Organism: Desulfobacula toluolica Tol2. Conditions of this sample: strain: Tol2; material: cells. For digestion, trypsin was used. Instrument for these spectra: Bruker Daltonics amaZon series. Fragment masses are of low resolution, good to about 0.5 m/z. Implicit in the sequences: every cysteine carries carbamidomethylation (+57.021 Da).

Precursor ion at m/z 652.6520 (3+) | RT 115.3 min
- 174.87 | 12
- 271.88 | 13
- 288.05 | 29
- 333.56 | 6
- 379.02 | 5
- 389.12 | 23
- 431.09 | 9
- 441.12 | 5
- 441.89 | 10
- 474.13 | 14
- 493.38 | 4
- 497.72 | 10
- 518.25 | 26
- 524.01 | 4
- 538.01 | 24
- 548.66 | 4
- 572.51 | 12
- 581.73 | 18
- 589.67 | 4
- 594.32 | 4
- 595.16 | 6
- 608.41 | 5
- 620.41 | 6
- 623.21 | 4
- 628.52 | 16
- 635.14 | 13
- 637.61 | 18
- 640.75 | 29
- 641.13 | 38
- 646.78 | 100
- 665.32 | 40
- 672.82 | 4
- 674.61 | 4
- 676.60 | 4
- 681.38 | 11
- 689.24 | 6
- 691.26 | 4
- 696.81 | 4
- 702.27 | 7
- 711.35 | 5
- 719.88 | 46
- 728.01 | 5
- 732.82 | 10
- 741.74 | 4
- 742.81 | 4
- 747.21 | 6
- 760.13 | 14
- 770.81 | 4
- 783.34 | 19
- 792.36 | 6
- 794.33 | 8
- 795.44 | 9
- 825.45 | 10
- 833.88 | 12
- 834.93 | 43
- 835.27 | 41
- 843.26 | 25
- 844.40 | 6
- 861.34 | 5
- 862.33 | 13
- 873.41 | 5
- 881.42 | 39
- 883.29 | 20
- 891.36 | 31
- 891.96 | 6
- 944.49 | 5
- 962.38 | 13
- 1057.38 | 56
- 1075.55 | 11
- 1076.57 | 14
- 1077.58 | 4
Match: DGVTTTNATTISEFETIR - 0.99
Molecular formula: C82H134N22O33
Explained intensity: 44%
Bonds covered: 14 of 17
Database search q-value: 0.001
Protein match: DUF4214 domain-containing protein (TOL2_C14170, K0NFB3)
Residues: 947-964
Observed mass: 1954.934 Da
Fragment annotation:
288.05 → y2
389.12 → y3
518.25 → y4
665.32 → y5
794.33 → y6
881.42 → y7
441.12 → y7++
497.72 → y8++
691.26 → y12++
741.74 → y13++
792.36 → y14++
474.13 → b5
689.24 → b7
760.13 → b8
861.34 → b9
431.09 → b9++
962.38 → b10
1075.55 → b11
581.73 → b12++
719.88 → b14++
834.93 → b16++
891.36 → b17++
732.82 → y13-H2O++
783.34 → y14-H2O++
833.88 → y15-H2O++
843.26 → y15++ or b9-H2O